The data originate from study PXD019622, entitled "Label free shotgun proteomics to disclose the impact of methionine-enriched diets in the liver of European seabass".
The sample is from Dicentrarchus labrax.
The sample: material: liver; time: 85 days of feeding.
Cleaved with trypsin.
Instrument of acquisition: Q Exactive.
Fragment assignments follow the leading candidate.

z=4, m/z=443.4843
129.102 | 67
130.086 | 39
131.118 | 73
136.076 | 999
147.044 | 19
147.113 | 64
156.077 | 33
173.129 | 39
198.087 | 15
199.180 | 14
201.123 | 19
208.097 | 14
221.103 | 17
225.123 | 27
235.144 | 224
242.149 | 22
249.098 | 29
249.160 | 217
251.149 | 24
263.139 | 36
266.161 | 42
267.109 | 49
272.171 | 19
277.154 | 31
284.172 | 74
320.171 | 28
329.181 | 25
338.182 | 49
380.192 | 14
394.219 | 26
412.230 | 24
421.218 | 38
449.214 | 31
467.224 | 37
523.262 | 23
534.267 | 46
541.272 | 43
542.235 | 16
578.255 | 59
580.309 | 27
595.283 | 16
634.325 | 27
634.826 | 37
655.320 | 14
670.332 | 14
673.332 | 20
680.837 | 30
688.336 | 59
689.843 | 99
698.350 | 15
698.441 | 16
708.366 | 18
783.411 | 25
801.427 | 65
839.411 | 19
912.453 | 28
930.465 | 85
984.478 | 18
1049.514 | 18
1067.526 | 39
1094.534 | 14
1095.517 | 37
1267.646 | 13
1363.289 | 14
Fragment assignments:
- 147.113: y1
- 284.172: y2
- 412.230: y3
- 541.272: y4
- 688.336: y5
- 801.427: y6
- 930.465: y7
- 1067.526: y8
- 534.267: y8++
- 1267.646: y10
- 634.325: y10++
- 698.350: y11++
- 263.139: b2
- 129.102: y1-H2O
- 130.086: y1-NH3
- 266.161: y2-H2O
- 394.219: y3-H2O
- 523.262: y4-H2O
- 670.332: y5-H2O
- 783.411: y6-H2O
- 912.453: y7-H2O
- 1049.514: y8-H2O
- 689.843: y11-NH3++
- 235.144: a2
- 173.129: internal SL-CO
- 201.123: internal SL
- 242.149: internal LQ
- 249.098: internal HE-H2O
- 249.160: internal YL-CO
- 251.149: internal LH
- 267.109: internal HE
- 277.154: internal YL
- 320.171: internal SLH-H2O
- 329.181: internal LQS
- 338.182: internal SLH
- 380.192: internal LHE
- 467.224: internal SLHE
- 542.235: internal FEQH
- 136.076: immonium Y
- 634.826: y10++ iso1
Candidate: VYLQSLHELFEQHK (prob. 99%)
Formula: C82H123N21O23 | Theoretical neutral mass: 1769.9101 Da | Explained intensity: 82% | Bond coverage: 11 of 13 | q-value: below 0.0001 | Protein: Acyltransferase (mogat3a, A0A8P4KJZ7) | Position in protein: 308-321 | Protein's organism: Dicentrarchus labrax